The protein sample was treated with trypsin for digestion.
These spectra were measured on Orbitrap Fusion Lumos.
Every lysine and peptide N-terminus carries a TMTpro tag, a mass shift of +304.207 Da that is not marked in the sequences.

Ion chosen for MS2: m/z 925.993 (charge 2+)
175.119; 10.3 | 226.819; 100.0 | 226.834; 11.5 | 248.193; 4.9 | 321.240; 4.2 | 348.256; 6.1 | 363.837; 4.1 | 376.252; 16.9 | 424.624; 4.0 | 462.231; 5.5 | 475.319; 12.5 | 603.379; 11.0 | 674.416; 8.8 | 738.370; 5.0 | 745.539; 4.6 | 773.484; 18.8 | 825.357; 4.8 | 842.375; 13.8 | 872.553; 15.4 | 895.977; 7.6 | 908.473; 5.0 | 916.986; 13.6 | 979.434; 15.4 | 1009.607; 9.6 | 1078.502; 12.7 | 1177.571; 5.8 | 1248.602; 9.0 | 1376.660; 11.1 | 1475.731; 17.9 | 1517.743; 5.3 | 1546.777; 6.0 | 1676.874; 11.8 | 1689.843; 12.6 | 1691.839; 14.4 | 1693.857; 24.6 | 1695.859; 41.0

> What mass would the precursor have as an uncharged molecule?
The expression (m/z − 1.00728) × 2 evaluates to 1849.971 Da.

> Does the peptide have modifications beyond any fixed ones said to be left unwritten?
No, none to report.

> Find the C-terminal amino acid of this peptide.
Arginine, written R.

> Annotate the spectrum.
175.119 [y1], 462.231 [y4], 842.375 [y7], 979.434 [y8], 1078.502 [y9], 1177.571 [y10], 1248.602 [y11], 1376.660 [y12], 1475.731 [y13], 738.370 [y13(2+)], 376.252 [b1], 475.319 [b2], 603.379 [b3], 674.416 [b4], 773.484 [b5], 872.553 [b6], 1009.607 [b7], 1676.874 [b13], 348.256 [a1], 916.986 [precursor-18(2+)]

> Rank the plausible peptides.
AVQAVVHHNETADR [near certain, 99%]

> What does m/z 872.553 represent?
m/z: 872.553 | Ion: b6 | Description: the first 6 residues (AVQAVV), charge 1+

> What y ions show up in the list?
y1, y4, y7, y8, y9, y10, y11, y12 and y13.